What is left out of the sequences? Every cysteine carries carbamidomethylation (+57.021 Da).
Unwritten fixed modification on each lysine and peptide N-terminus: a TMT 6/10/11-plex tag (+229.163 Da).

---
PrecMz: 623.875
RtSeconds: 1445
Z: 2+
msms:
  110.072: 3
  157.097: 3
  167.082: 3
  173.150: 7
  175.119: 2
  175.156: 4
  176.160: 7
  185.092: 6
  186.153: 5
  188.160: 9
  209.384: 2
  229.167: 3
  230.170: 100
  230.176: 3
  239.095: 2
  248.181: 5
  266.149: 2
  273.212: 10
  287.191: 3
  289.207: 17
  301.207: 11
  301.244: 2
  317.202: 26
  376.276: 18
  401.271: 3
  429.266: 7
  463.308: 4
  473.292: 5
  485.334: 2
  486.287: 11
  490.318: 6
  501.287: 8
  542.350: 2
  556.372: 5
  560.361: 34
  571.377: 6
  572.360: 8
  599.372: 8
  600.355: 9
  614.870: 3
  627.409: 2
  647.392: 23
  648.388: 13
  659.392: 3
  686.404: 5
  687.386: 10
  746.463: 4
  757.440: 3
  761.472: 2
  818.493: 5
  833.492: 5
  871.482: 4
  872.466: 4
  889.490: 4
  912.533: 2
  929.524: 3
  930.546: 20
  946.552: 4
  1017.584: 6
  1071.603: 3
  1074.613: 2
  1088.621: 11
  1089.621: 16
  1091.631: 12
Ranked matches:
- SPSVSPSK (prob. 0.99)
Modified residues: only the fixed ones; Molecular formula: C49[13C]8H97N11[15N]2O17; Monoisotopic mass: 1245.7334 Da; Explained intensity: 55%; Bond coverage: 7 of 7; Organism: Homo sapiens
Labelled peaks:
m/z 230.17: cleaved tag
m/z 289.21: a1
m/z 317.20: b1
m/z 376.28: y1
m/z 463.31: y2
m/z 473.29: a3
m/z 501.29: b3
m/z 542.35: y3-H2O
m/z 560.36: y3
m/z 572.36: a4
m/z 600.36: b4
m/z 614.87: prec-H2O²⁺
m/z 647.39: y4
m/z 659.39: a5
m/z 687.39: b5
m/z 746.46: y5
m/z 833.49: y6
m/z 912.53: y7-H2O
m/z 930.55: y7
Looks chimeric with: AQGISANK, 2+, precursor 623.88. Ions: b2 429.27, b3 486.29, y2 490.32, b4 599.37, y4 648.39, b5 686.40, b6 757.44, y5 761.47, y6 818.49, b7 871.48, y7 946.55

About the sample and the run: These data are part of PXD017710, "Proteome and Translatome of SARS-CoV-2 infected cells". The specimen is from Homo sapiens. Sample details: run type: fraction series; material: cells; fraction: 5. Proteolysis: trypsin. Data were collected with HCD fragmentation on Q Exactive HF.